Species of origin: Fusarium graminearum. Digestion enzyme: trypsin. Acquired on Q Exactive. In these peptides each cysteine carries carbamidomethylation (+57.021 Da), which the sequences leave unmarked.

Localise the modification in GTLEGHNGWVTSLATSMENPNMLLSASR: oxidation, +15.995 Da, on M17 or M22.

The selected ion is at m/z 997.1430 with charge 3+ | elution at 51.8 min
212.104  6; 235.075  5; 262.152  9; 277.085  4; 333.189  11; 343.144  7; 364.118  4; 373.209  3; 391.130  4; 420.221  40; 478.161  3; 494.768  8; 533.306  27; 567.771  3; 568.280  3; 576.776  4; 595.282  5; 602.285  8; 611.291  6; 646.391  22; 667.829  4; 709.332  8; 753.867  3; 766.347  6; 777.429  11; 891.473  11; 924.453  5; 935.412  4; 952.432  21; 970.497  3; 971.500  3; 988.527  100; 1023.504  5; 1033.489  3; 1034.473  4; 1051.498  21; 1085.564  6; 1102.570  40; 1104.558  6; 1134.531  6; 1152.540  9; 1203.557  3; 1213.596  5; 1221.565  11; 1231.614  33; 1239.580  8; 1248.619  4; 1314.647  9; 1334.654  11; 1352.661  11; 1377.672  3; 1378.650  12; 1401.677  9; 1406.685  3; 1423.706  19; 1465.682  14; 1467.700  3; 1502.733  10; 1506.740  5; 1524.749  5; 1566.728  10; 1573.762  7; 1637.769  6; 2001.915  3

site: M17 | peptide: GTLEGHNGWVTSLATSM[Oxidation]ENPNMLLSASR. The evidence from y9 at 988.527, y10 at 1102.570 and y11 at 1231.614 fits M17 and not M22.

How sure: firm
Ions assigned: 212.10 (NP internal), 235.08 (SM[Oxidation] internal), 262.15 (y2), 277.09 (M[Oxidation]E internal), 333.19 (y3), 343.14 (PNM internal), 364.12 (SM[Oxidation]E internal), 373.21 (TSLA internal), 391.13 (M[Oxidation]EN internal), 420.22 (y4), 478.16 (SM[Oxidation]EN internal), 494.77 (y9(2+)), 533.31 (y5), 567.77 (b11-18(2+)), 576.78 (b11(2+)), 595.28 (b6), 611.29 (b12-18(2+)), 646.39 (y6), 667.83 (b13-18(2+)), 709.33 (b7), 753.87 (b15-18(2+)), 766.35 (b8), 777.43 (y7), 891.47 (y8), 935.41 (b9-17), 952.43 (b9), 971.50 (y9-17), 988.53 (y9), 1023.50 (a10), 1033.49 (b10-18), 1034.47 (b10-17), 1051.50 (b10), 1102.57 (y10), 1134.53 (b11-18), 1152.54 (b11), 1213.60 (y11-18), 1221.57 (b12-18), 1231.61 (y11), 1239.58 (b12), 1314.65 (y12-64), 1334.65 (b13-18), 1352.66 (b13), 1378.65 (y12), 1401.68 (y13-64), 1406.69 (b14-17), 1423.71 (b14), 1465.68 (y13), 1502.73 (y14-64), 1506.74 (b15-18), 1524.75 (b15), 1566.73 (y14), 1573.76 (y15-64), 1637.77 (y15), 2001.92 (b19)